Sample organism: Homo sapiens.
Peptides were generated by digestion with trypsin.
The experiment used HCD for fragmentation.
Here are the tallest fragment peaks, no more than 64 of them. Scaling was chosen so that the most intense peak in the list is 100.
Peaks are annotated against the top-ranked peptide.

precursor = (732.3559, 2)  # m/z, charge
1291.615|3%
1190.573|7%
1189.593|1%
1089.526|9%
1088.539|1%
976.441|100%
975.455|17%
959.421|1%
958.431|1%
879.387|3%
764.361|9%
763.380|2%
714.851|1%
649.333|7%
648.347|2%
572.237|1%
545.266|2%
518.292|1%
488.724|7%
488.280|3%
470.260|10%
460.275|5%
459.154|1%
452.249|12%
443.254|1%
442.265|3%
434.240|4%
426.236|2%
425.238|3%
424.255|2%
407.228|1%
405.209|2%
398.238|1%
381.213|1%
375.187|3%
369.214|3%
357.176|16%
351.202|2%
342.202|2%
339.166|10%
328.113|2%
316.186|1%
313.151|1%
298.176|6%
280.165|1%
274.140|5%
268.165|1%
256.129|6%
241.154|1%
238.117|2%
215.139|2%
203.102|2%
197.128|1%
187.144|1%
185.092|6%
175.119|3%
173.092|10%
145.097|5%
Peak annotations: 175.119 is y(1) +R; 405.209 is y(3) +TQ[+0.9840]; 518.292 is y(4) +I; 649.333 is y(5) +M; 764.361 is y(6) +D; 879.387 is y(7) +D; 976.441 is y(8) +P; 488.724 is y(8)^2; 1089.526 is y(9) +L; 545.266 is y(9)^2; 1190.573 is y(10) +T; 1291.615 is y(11) +T; 173.092 is b(2) +TA; 274.140 is b(3) +T; 375.187 is b(4) +T; 958.431 is y(8)-18; 959.421 is y(8)-17; 256.129 is b(3)-18; 357.176 is b(4)-18; 470.260 is b(5)-18; 145.097 is a(2); 185.092 is internal-TT-18; 187.144 is internal-TL-28; 197.128 is internal-TL-18; 203.102 is internal-TT; 215.139 is internal-TL; 298.176 is internal-TTL-18; 316.186 is internal-TTL; 328.113 is internal-PDD; 459.154 is internal-PDDM; 572.237 is internal-PDDMI
Putative peptide: TATTLPDDMITQ[+0.9840]R
Match probability: 99%
Calculated mass: 1462.6974 Da; Precursor mass error: -0.1 ppm; Bond coverage: 10 of 12; Protein's organism: Homo sapiens